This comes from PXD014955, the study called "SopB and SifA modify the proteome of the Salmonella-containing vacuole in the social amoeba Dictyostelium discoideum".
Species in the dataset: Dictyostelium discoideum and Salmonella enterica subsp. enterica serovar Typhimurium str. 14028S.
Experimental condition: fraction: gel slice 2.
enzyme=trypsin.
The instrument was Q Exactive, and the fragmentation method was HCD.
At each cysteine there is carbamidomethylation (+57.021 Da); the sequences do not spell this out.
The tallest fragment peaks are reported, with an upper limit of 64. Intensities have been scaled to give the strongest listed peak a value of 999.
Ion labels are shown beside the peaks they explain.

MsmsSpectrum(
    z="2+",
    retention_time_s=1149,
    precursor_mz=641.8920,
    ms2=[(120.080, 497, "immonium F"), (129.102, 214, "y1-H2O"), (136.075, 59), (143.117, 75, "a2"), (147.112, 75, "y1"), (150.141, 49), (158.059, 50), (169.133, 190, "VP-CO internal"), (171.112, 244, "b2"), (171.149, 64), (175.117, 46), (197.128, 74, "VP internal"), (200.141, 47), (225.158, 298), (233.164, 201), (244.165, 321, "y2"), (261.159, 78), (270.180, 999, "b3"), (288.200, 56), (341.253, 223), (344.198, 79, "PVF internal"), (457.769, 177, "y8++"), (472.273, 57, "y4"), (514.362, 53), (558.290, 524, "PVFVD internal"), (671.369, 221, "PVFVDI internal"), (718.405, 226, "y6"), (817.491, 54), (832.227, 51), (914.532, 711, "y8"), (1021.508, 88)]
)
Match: IGVVPVFVDIPK (0.99)
Modifications: none
Formula: C63H103N13O15
Theoretical neutral mass: 1281.7697 Da
Explained intensity: 77%
Backbone bonds with an ion: 7 of 11
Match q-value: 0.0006
Protein: Uncharacterized protein (DDB_G0269976, Q55CN9)
Species: Dictyostelium discoideum
Measured neutral mass: 1281.769 Da
Order not shown by the fragments: I1-G2, P5-V6, F7-V8, D9-I10